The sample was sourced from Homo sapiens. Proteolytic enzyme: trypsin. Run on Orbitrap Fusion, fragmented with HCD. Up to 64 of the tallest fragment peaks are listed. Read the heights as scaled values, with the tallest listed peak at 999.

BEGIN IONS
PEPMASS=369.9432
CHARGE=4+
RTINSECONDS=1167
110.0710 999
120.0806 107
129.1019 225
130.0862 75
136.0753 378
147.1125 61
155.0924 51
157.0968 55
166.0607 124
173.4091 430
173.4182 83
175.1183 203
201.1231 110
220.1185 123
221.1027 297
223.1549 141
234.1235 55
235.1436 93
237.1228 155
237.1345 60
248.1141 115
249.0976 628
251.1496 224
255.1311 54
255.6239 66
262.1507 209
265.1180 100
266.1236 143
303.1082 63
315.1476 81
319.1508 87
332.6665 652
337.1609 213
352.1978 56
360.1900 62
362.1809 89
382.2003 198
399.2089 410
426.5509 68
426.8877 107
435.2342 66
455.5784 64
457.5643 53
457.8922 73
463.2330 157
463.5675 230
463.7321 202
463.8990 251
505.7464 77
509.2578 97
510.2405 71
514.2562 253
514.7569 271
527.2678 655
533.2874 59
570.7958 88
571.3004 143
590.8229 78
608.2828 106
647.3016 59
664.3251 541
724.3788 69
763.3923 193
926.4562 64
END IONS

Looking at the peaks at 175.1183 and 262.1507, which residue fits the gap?
Gap: 87.0324 | Match: serine (S) | Residue mass: 87.0320

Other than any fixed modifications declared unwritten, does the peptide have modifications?
No reportable modification.

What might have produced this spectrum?
AQHITYVHQHSR
Confidence: 99%

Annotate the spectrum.
imm H 110.0710, imm Y 136.0753, y1 175.1183, internal-HI-28 223.1549, internal-TY-28 237.1228, internal-VH 237.1345, internal-HI 251.1496, y4-18^2+ 255.1311, y4-17^2+ 255.6239, y2 262.1507, internal-TY 265.1180, internal-QH 266.1236, b3-18 319.1508, y5^2+ 332.6665, b3 337.1609, internal-HIT 352.1978, y6^2+ 382.2003, y3 399.2089, y10^3+ 426.5509, y7^2+ 463.7321, y8-17^2+ 505.7464, y4-18 509.2578, y4-17 510.2405, y8^2+ 514.2562, y8^2+ M+1 514.7569, y4 527.2678, y9^2+ 570.7958, y5-17 647.3016, y5 664.3251, y6 763.3923, y7 926.4562

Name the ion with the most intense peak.
m/z 110.0710 is assigned as imm H, that is, the immonium ion of histidine.